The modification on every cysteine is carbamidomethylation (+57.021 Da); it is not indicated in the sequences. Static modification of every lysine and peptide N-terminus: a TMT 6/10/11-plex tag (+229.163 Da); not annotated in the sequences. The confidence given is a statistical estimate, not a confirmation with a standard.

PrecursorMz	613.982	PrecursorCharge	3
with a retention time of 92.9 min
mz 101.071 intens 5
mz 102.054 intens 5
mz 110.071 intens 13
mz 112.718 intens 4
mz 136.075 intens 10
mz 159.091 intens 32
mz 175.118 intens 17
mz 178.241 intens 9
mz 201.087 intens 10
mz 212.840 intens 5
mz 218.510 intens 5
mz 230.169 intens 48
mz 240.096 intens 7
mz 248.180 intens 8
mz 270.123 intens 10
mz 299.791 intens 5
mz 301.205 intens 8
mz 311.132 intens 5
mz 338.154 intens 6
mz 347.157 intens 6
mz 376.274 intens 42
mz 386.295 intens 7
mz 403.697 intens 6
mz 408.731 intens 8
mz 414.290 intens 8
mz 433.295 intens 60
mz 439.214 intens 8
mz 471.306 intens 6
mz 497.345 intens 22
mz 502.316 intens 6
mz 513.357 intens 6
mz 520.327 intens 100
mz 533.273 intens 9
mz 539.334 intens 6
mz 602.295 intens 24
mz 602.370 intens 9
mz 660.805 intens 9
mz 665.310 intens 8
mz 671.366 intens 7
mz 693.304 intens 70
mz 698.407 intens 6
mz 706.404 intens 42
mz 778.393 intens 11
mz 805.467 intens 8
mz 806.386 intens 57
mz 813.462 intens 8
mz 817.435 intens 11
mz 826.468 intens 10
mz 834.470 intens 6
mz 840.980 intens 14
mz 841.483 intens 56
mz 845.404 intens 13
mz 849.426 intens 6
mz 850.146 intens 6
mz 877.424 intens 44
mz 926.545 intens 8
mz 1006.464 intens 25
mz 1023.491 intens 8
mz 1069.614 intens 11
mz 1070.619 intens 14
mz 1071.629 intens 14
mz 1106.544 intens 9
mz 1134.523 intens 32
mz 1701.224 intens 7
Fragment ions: 376.274 y1 +K, 433.295 y2 +G, 520.327 y3 +S, 706.404 y4 +W, 834.470 y5 +Q, 533.273 b3 +DTS, 693.304 b4 +C, 806.386 b5 +L, 877.424 b6 +A, 1006.464 b7 +E, 1134.523 b8 +Q, 502.316 y3-H2O, 817.435 y5-NH3, 408.731 y5-H2O(2+), 665.310 a4, 778.393 a5, 849.426 a6, 201.087 internal AE, 101.071 immonium Q, 102.054 immonium E, 159.091 immonium W, 230.169 whole tag
Sequence: DTSCLAEQWSGK - 99%
Modified residues: only the fixed ones
Cleavages seen: 9 of 11
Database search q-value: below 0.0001
Protein match: Protein canopy homolog 3 (CNPY3, A0ABI8AFZ5)
Order not shown by the fragments: D1-S3

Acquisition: Sample origin: Felis catus. Sample details: material: kidney cortex. The protease here was trypsin. Spectrometer: Orbitrap Fusion Lumos.